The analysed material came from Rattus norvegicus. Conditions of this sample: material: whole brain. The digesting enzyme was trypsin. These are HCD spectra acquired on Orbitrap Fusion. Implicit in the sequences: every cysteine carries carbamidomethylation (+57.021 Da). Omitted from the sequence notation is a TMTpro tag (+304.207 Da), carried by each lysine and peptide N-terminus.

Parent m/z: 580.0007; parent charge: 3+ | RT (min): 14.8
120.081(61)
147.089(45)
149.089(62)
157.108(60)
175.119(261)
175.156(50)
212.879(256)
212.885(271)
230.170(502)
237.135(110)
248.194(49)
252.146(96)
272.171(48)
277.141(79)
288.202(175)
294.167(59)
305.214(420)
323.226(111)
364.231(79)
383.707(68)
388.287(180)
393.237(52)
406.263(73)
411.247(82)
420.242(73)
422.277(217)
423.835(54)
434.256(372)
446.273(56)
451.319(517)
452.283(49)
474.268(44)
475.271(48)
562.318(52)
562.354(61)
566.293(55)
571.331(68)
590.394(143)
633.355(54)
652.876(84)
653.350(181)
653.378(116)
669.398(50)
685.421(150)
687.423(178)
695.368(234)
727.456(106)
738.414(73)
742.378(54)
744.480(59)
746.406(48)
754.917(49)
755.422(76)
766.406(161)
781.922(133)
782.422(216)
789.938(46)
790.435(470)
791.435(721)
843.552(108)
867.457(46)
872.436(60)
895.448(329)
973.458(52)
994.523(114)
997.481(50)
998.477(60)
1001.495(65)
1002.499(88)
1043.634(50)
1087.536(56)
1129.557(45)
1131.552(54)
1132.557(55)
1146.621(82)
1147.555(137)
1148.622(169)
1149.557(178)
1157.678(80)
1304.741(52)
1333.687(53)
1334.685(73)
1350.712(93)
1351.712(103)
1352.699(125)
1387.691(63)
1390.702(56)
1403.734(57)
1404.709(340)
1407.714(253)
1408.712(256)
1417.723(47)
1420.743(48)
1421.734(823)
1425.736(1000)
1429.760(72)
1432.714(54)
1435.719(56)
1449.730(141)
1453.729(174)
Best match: EFNAEVHRK
Posterior probability: 99%
Not ruled out: none close
Modified residues: only the fixed ones
Formula: C65[13C]14H126N18[15N]4O21
Calculated mass: 1736.9819 Da
Explained intensity: 25%
Bond coverage: 8 of 8
Neutral mass: 1736.980 Da
Explained peaks:
immonium F: 120.081
tag ion: 305.214
y3-NH3++: 364.231
internal-VHR: 393.237
a1: 406.263
y4++: 422.277
b1: 434.256
y1: 451.319
b7++: 566.293
y2-NH3: 590.394
y8++: 652.876
y8++ iso1: 653.378
b3: 695.368
y3-NH3: 727.456
a4: 738.414
y3: 744.480
b4: 766.406
y4: 843.552
a5: 867.457
b5: 895.448
b6: 994.523
y6: 1043.634
y7: 1157.678
y8: 1304.741